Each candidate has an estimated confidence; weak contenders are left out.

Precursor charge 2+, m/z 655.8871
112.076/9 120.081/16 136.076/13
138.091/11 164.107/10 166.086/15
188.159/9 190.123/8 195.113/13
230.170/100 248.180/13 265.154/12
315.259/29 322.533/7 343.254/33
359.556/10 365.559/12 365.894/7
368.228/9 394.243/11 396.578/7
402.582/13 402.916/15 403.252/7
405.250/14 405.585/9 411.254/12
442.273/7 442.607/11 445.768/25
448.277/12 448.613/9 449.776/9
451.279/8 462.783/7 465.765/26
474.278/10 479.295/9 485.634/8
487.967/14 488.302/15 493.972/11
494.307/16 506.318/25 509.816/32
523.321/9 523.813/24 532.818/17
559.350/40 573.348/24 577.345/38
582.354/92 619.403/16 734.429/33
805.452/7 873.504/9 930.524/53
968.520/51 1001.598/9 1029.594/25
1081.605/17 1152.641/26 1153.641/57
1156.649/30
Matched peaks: 136.08 imm Y; 230.17 intact tag; 315.26 a1+; 343.25 b1+; 488.30 b2-H2O+; 506.32 b2+; 559.35 y3-H2O+; 577.35 y3+; 619.40 b3+; 734.43 b4+; 805.45 y5+; 968.52 y6+
Peptide: [TMT6plex]-LYLN[Deamidated]SNK[TMT6plex] - high
PTMs: a TMT 6/10/11-plex tag on the N-terminus, deamidation on N4 and a TMT 6/10/11-plex tag on K7
Molecular formula: C54[13C]8H101N11[15N]2O17
Precursor mass error: -3.9 ppm
Bonds covered: 4 of 6
Source protein: Protein flightless-1 homolog (FLII, Q13045)
Protein's organism: Homo sapiens
Observed mass: 1309.760 Da

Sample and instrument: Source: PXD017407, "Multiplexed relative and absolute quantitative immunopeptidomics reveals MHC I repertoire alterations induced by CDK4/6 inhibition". Species of origin: Homo sapiens. Sample details: strain: IPC-298; material: cultured cells; extract: MHC class I immunoprecipitated peptides. Enzymatic digestion was performed using trypsin. Spectra were acquired by HCD fragmentation; the instrument was Q Exactive HF.